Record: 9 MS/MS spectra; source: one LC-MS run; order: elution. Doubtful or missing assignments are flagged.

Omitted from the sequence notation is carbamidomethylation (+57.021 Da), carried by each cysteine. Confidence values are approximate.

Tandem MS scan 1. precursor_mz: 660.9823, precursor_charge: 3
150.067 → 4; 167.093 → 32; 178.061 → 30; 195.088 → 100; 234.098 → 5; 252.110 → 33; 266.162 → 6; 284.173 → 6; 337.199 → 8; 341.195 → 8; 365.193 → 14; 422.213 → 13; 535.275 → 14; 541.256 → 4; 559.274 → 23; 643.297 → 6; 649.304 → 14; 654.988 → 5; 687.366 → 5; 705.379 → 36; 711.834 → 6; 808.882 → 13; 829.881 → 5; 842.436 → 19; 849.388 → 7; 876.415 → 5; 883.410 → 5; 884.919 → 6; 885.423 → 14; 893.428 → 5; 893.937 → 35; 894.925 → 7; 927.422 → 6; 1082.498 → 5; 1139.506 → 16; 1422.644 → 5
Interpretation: GHGLGHGHEQ(+0.98)QHGLGHGHK - 50%; or GHGLGHGHEQQ(+0.98)HGLGHGHK - 45%
The site of the modification is ambiguous.
Source protein: Kininogen-1 (KNG1, P01042)
Matched peaks for the leading candidate: y2 at 284.173 | y3 at 341.195 | y5 at 535.275 | y7 at 705.379 | y8 at 842.436 | y13 at 1422.644 | y13²⁺ at 711.834 | y15²⁺ at 808.882 | y17²⁺ at 893.937 | b2 at 195.088 | b3 at 252.110 | b4 at 365.193 | b5 at 422.213 | b6 at 559.274 | b11 at 1139.506 | b17²⁺ at 849.388 | y2-H2O at 266.162 | y10-NH3 at 1082.498 | y17-H2O²⁺ at 884.919 | y17-NH3²⁺ at 885.423 | b3-H2O at 234.098 | b6-H2O at 541.256 | a2 at 167.093 | a4 at 337.199 | parent-H2O³⁺ at 654.988

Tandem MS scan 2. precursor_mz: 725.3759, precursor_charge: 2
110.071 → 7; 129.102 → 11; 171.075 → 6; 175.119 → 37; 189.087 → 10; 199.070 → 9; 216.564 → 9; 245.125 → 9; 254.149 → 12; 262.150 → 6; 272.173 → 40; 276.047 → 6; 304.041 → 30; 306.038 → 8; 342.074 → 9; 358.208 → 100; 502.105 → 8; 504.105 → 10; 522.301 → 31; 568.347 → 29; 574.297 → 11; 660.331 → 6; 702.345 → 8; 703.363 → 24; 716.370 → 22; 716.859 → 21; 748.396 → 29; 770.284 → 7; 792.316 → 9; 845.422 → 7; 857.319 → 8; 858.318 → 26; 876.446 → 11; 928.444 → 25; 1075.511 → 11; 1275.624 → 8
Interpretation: TSAGTRQPQ(+0.98)FISR - 98%
Share of listed intensity explained: 56% | Backbone bonds with an ion: 7 of 12 | Source protein: Vitronectin (VTN, P04004)
Matched peaks: y1 at 175.119 | y2 at 262.150 | y4 at 522.301 | y6 at 748.396 | y7 at 876.446 | b2 at 189.087 | b6 at 574.297 | b7 at 702.345 | b9 at 928.444 | b10 at 1075.511 | b12 at 1275.624 | y2-NH3 at 245.125 | y3-NH3 at 358.208 | b2-H2O at 171.075 | parent-H2O²⁺ at 716.370 | parent-NH3²⁺ at 716.859

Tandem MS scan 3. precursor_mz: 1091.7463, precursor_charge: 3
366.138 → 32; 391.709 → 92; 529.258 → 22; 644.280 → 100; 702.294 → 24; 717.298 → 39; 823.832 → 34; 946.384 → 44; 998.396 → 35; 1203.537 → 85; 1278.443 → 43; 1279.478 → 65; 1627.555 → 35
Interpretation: LRCN(+0.98)GDNDCGDFSDEDDCESEPRPPCR - 80%; or LRCNGDN(+0.98)DCGDFSDEDDCESEPRPPCR - 10%
The site of the modification is ambiguous.
Source protein: Complement component C9 (C9, P02748)
Matched peaks for the leading candidate: y4 at 529.258 | y6²⁺ at 391.709 | y10²⁺ at 644.280 | y13²⁺ at 823.832 | y16²⁺ at 998.396 | b6 at 717.298 | b8 at 946.384 | b11 at 1278.443 | b14 at 1627.555

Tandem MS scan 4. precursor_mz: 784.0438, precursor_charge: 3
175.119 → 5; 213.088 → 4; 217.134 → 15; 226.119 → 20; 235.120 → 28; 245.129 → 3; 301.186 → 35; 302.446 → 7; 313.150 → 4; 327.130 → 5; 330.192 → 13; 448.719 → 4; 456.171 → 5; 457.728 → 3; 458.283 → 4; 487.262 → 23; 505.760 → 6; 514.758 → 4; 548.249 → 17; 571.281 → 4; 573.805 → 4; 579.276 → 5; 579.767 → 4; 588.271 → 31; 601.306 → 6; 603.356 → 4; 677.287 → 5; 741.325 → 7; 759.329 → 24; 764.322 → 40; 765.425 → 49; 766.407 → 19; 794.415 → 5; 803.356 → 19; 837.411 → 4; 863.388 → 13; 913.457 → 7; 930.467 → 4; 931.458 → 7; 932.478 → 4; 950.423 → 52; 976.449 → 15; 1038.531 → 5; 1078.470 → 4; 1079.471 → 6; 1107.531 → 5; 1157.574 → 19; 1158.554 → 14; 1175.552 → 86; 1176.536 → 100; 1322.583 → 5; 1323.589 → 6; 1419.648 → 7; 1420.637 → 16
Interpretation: HPLKPDN(+0.98)QPFPQSVSESCPGK - 50%; or HPLKPDNQ(+0.98)PFPQSVSESCPGK - 45%
The site of the modification is ambiguous.
Source protein: Histidine-rich glycoprotein (HRG, P04196)
Matched peaks for the leading candidate: y3 at 301.186 | y5 at 548.249 | y6 at 677.287 | y7 at 764.322 | y8 at 863.388 | y9 at 950.423 | y10 at 1078.470 | y11 at 1175.552 | y11²⁺ at 588.271 | y12 at 1322.583 | y13 at 1419.648 | b2 at 235.120 | b8 at 931.458 | b9²⁺ at 514.758 | b15²⁺ at 837.411 | y11-H2O²⁺ at 579.276 | y11-NH3²⁺ at 579.767 | b3-H2O at 330.192 | b4-H2O at 458.283 | b8-H2O at 913.457 | b8-NH3²⁺ at 457.728 | b9-H2O²⁺ at 505.760 | b10-H2O at 1157.574 | b10-NH3 at 1158.554 | internal-PD at 213.088 | internal-PF-CO at 217.134 | internal-QP at 226.119 | internal-PF at 245.129 | internal-PQS at 313.150 | internal-PDN(+0.98)Q at 456.171 | y12+i at 1323.589

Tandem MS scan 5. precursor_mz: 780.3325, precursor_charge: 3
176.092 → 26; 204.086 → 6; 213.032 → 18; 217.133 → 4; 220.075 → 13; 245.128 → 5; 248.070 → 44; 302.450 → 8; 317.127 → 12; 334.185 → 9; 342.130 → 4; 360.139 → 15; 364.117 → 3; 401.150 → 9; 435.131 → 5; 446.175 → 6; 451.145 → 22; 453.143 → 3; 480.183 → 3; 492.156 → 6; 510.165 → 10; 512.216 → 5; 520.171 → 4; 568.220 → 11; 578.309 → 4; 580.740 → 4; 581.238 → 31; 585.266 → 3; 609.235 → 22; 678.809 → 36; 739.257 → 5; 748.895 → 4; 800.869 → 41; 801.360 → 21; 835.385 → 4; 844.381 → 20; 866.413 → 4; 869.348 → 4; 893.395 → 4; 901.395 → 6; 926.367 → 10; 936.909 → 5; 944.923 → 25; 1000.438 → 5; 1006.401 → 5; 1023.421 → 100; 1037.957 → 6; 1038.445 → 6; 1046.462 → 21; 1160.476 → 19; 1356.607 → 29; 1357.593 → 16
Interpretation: M(+15.99)DQEAQEQGKEDREGEEQGK via the M+2 peak - 20%; or M(+15.99)DQEAQEQ(+0.98)GKEDREGEEQGK via the M+1 peak - 5%; or M(+15.99)DQEAQ(+0.98)EQGKEDREGEEQGK via the M+1 peak - 5%; or M(+15.99)DQEAQEQGKEDREGEEQ(+0.98)GK via the M+1 peak - 5%; or another sequence or form - 65%
Either deamidation, or the instrument picked a heavier isotope.
Matched peaks for the leading candidate: y18²⁺ at 1037.957 | b4 at 520.171 | b10²⁺ at 581.238 | y14-H2O²⁺ at 800.869 | y14-NH3²⁺ at 801.360

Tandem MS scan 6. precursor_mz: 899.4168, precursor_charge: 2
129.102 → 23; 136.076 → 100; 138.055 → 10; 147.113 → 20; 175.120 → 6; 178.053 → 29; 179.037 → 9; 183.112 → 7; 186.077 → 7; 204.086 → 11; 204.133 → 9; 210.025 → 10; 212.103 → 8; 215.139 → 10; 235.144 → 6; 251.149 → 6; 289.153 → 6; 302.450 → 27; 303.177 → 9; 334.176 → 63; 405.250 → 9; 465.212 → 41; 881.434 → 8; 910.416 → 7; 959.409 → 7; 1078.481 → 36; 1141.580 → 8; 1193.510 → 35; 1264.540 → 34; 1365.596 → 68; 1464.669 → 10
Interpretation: LGYVTADGE(-18.01)TSGSITCGK - 50%; or LGYVTADGETS(-18.01)GSITCGK - 10%; or LGYVTADGETSGS(-18.01)ITCGK - 10%; or LGYVTADGET(-18.01)SGSITCGK - 10%; or another sequence or form - 20%
The site of the modification is ambiguous.
Source protein: Complement factor H (CFH, P08603)
Matched peaks for the leading candidate: y1 at 147.113 | y2 at 204.133 | y4 at 465.212 | y9 at 910.416 | y11 at 1078.481 | y12 at 1193.510 | y13 at 1264.540 | y14 at 1365.596 | y15 at 1464.669 | b3 at 334.176 | y1-H2O at 129.102 | internal-IT at 215.139 | Imm-Y at 136.076

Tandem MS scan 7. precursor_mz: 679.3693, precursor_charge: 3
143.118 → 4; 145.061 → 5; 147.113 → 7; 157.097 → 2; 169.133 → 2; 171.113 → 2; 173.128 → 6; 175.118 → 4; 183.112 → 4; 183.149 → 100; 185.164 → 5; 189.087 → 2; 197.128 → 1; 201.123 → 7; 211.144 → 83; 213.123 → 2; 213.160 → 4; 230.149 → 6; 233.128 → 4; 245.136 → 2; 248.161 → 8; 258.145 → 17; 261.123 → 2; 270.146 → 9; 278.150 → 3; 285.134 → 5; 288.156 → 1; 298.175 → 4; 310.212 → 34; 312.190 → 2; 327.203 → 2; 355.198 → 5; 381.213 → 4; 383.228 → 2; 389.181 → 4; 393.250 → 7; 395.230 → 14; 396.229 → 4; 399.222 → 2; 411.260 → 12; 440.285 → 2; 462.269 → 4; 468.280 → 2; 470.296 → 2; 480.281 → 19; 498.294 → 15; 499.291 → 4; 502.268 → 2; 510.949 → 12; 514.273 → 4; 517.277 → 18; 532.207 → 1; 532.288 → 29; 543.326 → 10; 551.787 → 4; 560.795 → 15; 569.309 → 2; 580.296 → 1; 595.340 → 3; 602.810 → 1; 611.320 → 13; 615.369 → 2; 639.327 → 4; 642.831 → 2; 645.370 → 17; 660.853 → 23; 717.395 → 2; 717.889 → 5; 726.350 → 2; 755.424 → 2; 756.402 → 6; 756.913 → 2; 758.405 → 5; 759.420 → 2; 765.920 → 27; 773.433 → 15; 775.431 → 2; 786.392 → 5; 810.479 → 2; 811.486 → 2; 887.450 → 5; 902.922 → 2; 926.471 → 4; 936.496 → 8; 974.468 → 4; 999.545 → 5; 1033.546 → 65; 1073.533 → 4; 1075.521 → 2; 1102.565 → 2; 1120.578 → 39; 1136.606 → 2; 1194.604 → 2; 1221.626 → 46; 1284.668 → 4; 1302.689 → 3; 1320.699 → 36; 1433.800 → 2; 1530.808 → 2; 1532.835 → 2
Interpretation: no peptide assigned

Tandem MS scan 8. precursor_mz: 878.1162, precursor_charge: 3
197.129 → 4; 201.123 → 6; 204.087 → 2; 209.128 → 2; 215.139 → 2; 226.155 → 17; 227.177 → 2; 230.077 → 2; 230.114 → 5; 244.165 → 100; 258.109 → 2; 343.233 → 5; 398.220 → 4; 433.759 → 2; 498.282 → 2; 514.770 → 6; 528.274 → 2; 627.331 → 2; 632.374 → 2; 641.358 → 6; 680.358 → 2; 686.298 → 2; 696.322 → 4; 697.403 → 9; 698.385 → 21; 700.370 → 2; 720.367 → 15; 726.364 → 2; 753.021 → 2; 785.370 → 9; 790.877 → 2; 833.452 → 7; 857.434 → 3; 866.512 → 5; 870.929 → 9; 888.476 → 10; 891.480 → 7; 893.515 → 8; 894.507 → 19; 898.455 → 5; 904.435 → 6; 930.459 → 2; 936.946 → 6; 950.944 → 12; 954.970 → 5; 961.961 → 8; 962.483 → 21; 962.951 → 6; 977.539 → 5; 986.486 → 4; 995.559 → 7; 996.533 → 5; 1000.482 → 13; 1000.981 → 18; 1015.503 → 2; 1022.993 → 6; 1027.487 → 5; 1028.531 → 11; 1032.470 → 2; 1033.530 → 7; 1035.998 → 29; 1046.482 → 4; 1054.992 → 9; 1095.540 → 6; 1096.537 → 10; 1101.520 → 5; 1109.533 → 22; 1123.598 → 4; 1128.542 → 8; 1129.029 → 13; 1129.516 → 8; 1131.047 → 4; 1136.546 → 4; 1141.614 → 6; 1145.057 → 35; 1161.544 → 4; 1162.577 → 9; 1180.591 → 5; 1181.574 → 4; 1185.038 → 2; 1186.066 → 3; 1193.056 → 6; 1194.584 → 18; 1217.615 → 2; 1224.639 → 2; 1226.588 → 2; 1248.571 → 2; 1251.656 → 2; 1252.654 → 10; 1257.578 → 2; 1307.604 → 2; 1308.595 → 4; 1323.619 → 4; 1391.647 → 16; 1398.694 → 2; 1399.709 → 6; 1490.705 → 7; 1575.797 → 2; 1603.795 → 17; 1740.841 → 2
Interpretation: no confident match

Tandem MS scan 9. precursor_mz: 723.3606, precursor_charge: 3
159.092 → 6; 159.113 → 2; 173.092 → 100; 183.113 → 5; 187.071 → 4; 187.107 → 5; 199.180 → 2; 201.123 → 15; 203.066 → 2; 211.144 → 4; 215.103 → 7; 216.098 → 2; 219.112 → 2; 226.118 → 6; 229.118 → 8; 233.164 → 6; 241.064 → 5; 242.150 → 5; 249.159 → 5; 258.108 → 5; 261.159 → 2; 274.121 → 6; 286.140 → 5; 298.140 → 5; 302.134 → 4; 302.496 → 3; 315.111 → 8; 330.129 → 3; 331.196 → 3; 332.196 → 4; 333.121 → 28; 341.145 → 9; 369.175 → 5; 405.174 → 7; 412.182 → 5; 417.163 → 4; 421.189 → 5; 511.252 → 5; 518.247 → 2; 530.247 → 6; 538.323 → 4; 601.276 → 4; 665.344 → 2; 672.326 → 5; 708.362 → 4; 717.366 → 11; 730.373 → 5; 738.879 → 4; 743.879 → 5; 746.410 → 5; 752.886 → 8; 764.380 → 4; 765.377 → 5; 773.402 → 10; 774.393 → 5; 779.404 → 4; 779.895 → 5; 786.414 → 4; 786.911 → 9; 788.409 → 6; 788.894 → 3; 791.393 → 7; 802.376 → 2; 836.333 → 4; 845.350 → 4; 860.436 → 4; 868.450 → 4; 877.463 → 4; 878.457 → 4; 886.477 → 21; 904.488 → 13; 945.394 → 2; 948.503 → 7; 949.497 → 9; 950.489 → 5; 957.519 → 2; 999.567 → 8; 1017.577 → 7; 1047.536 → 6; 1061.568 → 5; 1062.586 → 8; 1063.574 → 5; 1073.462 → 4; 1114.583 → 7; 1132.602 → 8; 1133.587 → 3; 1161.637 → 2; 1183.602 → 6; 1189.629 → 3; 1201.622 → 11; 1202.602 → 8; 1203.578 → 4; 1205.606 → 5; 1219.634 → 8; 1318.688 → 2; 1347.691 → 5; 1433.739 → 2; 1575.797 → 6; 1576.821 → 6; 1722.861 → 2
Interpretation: EVGTPHGIILDSVDAAFICPG - 99%
Share of listed intensity explained: 60% | Backbone bonds with an ion: 14 of 20 | Source protein: Hemopexin (HPX, P02790)
Matched peaks: y2 at 173.092 | y3 at 333.121 | b2 at 229.118 | b3 at 286.140 | b8 at 791.393 | b9 at 904.488 | b10 at 1017.577 | b11 at 1132.602 | b12 at 1219.634 | b13 at 1318.688 | b14 at 1433.739 | b14²⁺ at 717.366 | b15²⁺ at 752.886 | b16 at 1575.797 | b16²⁺ at 788.409 | b17 at 1722.861 | y3-H2O at 315.111 | b4-H2O at 369.175 | b8-H2O at 773.402 | b9-H2O at 886.477 | b10-H2O at 999.567 | b11-H2O at 1114.583 | b12-H2O at 1201.622 | b14-H2O²⁺ at 708.362 | b15-H2O²⁺ at 743.879 | b16-H2O²⁺ at 779.404 | a2 at 201.123 | internal-SV-CO at 159.113 | internal-DA at 187.071 | internal-SV at 187.107 | internal-DS at 203.066 | internal-VD at 215.103 | internal-AF at 219.112 | internal-FI-CO at 233.164 | internal-DAA at 258.108 | internal-FI at 261.159 | internal-IC at 274.121 | internal-DSV at 302.134 | internal-AFI at 332.196 | internal-DAAF at 405.174 | internal-DSVD at 417.163 | internal-FIC at 421.189 | internal-FICP at 518.247

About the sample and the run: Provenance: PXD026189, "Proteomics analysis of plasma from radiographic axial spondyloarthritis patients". Taxonomy: Homo sapiens. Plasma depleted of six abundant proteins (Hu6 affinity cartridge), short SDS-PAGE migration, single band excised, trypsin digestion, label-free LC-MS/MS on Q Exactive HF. Conditions of this sample: material: depleted plasma; time: baseline; treatment: none (pre-treatment); clinical group: axial spondyloarthritis, non-responder. Peptides were produced with trypsin as the protease. Recorded on Q Exactive HF.